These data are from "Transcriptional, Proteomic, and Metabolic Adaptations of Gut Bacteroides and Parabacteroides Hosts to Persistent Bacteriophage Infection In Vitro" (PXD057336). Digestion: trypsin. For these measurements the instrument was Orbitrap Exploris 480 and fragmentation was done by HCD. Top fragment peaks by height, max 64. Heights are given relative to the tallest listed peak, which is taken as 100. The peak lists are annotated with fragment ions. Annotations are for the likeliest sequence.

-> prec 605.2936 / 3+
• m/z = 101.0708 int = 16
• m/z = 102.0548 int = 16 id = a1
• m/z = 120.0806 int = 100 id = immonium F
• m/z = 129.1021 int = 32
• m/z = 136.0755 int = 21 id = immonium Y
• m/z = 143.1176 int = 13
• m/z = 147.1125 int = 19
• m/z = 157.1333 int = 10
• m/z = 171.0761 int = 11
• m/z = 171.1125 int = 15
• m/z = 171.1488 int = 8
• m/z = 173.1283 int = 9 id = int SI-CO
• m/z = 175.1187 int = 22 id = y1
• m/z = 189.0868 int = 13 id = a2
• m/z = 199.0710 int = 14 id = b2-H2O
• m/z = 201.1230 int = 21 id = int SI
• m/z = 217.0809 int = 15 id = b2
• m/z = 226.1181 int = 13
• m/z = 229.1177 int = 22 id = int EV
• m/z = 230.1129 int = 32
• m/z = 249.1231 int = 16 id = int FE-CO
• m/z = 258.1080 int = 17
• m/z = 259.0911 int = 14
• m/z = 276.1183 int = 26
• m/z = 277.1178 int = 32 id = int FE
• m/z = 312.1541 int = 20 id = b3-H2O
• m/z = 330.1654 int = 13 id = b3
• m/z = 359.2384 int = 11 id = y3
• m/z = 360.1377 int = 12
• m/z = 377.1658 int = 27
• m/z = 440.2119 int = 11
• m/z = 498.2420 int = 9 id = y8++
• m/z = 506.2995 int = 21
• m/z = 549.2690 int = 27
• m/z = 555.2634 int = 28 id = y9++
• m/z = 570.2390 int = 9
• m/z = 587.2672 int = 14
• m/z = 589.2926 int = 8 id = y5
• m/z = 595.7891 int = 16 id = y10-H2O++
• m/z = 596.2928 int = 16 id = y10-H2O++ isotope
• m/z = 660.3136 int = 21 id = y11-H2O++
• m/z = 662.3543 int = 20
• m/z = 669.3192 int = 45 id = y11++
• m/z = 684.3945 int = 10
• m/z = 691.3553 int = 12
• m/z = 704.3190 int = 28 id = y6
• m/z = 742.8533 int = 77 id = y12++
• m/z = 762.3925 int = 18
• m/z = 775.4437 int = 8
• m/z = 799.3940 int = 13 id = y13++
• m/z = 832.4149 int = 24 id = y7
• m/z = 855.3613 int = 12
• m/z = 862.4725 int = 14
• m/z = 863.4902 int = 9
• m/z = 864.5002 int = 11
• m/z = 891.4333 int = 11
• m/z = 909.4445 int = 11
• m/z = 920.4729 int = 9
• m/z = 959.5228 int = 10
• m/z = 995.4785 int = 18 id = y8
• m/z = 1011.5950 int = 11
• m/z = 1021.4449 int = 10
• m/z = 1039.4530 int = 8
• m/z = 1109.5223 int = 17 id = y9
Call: ESIFEVNYKDDDAIR [99%]
Mods: none | Formula: C79H120N20O29 | Monoisotopic mass: 1812.8530 Da | Precursor mass error: +3.3 ppm | Neutral mass: 1812.859 Da | Residues whose order the peaks leave open: E1-S2, E5-V6, A13-I14
Likely also present: VVEHEC(+57.02)TPSILGMVDK (3+, m/z 605.30): 147.1125 [y1], 549.2690 [y5], 662.3543 [y6], 855.3613 [b7], 862.4725 [y8], 959.5228 [y9], 1039.4530 [b9]